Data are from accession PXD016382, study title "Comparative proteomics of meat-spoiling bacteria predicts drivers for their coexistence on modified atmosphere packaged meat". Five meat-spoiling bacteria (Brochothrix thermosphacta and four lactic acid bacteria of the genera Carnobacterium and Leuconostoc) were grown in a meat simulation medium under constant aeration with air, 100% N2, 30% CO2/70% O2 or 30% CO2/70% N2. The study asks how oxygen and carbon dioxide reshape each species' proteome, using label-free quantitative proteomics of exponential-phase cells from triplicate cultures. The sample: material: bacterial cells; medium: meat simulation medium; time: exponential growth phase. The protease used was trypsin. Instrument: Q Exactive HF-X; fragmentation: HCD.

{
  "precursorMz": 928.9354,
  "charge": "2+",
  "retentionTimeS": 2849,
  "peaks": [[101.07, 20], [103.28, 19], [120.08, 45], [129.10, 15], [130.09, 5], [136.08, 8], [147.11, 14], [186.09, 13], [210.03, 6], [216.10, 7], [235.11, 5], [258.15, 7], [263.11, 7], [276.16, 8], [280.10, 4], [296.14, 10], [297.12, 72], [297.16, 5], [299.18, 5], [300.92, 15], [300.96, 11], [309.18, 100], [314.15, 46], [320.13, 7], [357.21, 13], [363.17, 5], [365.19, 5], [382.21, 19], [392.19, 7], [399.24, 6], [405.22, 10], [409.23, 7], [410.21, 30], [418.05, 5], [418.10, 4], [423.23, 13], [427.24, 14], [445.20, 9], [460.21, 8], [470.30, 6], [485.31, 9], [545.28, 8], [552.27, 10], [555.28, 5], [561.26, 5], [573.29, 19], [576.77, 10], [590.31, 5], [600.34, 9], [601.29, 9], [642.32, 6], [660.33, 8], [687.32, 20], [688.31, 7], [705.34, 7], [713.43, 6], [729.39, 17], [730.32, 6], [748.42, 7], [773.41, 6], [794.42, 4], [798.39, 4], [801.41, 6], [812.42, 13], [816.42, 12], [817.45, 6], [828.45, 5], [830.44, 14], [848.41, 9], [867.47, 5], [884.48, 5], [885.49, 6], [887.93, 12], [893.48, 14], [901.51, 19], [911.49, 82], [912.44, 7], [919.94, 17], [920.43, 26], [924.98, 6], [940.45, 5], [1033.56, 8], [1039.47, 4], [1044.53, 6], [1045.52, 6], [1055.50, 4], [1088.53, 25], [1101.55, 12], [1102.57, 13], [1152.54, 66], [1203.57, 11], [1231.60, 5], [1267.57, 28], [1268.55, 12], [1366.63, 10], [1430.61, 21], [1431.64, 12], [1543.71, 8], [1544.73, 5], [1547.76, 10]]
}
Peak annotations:
ion	m/z
a1	101.07
Imm-F	120.08
y1-H2O	129.10
y1-NH3	130.09
Imm-Y	136.08
y1	147.11
b2	186.09
y2-H2O	258.15
y2	276.16
b3-H2O	296.14
b3-NH3	297.12
internal GQL	299.18
b3	314.15
internal LYD	392.19
a4	399.24
y3-H2O	405.22
b4-H2O	409.23
b4-NH3	410.21
y3	423.23
b4	427.24
y4	552.27
y9^2	576.77
b5	590.31
b6-H2O	687.32
internal PDQM(+15.99)LE	730.32
precursor-H2O^2	919.94
precursor-H2O^2 13C	920.43
y7	940.45
y9-CH4SO	1088.53
y9	1152.54
y10-CH4SO	1203.57
y10	1267.57
y11-CH4SO	1366.63
y12	1543.71
Best hit: QGQLYDPDQM(+15.99)LEFEK [high]
Molecular formula: C81H121N19O29S | Calculated monoisotopic mass: 1855.8298 Da | Precursor error: +14.2 ppm | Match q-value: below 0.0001 | Observed mass: 1855.856 Da